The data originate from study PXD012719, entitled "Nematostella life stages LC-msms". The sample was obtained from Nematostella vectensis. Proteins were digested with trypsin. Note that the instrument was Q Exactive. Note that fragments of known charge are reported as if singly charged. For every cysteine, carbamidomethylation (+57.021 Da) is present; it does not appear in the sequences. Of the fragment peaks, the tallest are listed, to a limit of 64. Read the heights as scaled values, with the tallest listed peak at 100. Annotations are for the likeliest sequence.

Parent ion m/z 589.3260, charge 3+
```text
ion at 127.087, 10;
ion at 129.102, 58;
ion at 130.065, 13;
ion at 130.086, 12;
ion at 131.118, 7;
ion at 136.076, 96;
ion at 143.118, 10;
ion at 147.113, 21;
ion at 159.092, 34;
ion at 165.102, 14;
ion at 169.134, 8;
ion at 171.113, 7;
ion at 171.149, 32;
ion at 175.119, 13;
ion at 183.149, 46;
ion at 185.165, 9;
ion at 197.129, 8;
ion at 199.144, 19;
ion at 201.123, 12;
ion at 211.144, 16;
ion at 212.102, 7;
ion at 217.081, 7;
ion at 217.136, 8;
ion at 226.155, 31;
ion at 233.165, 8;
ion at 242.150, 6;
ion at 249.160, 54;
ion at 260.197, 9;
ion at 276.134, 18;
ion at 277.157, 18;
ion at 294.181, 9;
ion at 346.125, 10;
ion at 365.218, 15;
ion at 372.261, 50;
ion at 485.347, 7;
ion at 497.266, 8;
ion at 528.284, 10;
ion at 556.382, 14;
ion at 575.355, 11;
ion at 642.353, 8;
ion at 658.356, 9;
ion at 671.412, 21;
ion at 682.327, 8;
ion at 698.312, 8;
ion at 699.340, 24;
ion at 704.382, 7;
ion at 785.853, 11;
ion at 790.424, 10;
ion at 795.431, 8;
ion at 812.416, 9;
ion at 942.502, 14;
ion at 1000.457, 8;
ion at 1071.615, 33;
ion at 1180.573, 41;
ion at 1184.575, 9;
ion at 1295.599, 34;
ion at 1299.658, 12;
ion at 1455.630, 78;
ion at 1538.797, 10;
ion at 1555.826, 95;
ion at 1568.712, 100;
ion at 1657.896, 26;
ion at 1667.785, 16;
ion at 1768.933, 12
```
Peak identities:
| m/z | ion |
|---|---|
| 147.113 | y1 +K |
| 372.261 | y3 +PK |
| 485.347 | y4 +L |
| 556.382 | y5 +A |
| 671.412 | y6 +D |
| 1555.826 | y14 |
| 211.144 | b2 +PL |
| 575.355 | b6 |
| 129.102 | y1-H2O |
| 130.086 | y1-NH3 |
| 1538.797 | y14-NH3 |
| 183.149 | a2 |
| 294.181 | internal-PPV |
| 365.218 | internal-PPVA |
| 528.284 | internal-PPVAY |
| 136.076 | Y immonium |
| 159.092 | W immonium |
Rank 1: PLPPVAYGNWDALPKK
Match confidence: 0.99
Mods: none | Chemical formula: C85H128N20O21 | Calculated monoisotopic mass: 1764.9563 Da | Intensity explained: 39% | Bond coverage: 7 of 15 | From protein: phosphoenolpyruvate carboxykinase (GTP) (NEMVEDRAFT_v1g166166, A7S416) | Position in protein: 2-17 | Organism: Nematostella vectensis | Observed mass: 1764.956 Da